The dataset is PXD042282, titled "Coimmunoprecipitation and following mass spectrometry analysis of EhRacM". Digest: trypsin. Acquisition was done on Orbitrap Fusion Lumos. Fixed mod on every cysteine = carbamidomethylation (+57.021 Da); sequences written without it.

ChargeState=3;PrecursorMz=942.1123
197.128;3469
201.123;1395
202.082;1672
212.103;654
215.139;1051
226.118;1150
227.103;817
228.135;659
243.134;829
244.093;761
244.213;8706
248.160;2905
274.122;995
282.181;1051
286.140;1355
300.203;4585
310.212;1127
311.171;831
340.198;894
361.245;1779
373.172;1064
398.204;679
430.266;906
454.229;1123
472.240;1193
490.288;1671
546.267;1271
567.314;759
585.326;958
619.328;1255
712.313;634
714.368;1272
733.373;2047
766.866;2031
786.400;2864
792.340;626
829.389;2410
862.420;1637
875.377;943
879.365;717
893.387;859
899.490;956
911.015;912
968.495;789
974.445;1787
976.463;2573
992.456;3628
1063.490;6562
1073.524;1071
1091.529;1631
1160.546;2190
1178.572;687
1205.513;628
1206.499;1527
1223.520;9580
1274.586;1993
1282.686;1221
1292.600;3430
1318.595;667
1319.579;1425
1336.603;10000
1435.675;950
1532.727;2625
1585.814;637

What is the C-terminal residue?
The residue is lysine (K).

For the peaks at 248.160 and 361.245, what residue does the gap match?
The interval measures 113.085 and matches leucine or isoleucine (L/I), residue mass 113.084.

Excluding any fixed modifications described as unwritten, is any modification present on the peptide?
No, none.

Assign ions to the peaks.
197.128 (internal-PV), 201.123 (internal-SL), 202.082 (internal-SN), 212.103 (internal-NP), 215.139 (internal-LT), 243.134 (internal-IE), 244.093 (internal-NE), 248.160 (y2), 274.122 (internal-LC), 282.181 (b3-H2O), 286.140 (internal-LGD), 310.212 (internal-PVL), 311.171 (internal-NPV), 361.245 (y3), 373.172 (internal-SLGD), 398.204 (internal-VSNP), 454.229 (b5-H2O), 472.240 (b5), 490.288 (y4), 567.314 (b6-H2O), 585.326 (b6), 619.328 (y5), 714.368 (b7), 733.373 (y6), 766.866 (y13²⁺), 829.389 (b8), 862.420 (y7), 974.445 (b9-H2O), 976.463 (y8), 992.456 (b9), 1063.490 (y9), 1073.524 (b10-H2O), 1091.529 (b10), 1160.546 (b11-H2O), 1205.513 (y10-H2O), 1206.499 (y10-NH3), 1223.520 (y10), 1274.586 (b12-H2O), 1292.600 (b12), 1318.595 (y11-H2O), 1319.579 (y11-NH3), 1336.603 (y11), 1435.675 (y12), 1532.727 (y13)

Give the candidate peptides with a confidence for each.
- VSLGDIEDYVSNPVLCSNENEELTK [firm]

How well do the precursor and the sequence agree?
theoretical_mz=942.1113; error=+1.1 ppm.

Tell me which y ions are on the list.
y2, y3, y4, y5, y6, y7, y8, y9, y10, y11, y12 and y13.

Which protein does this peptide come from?
Acyl-coA synthetase, putative (EHI_131880, C4M5D7), residues 615 to 639.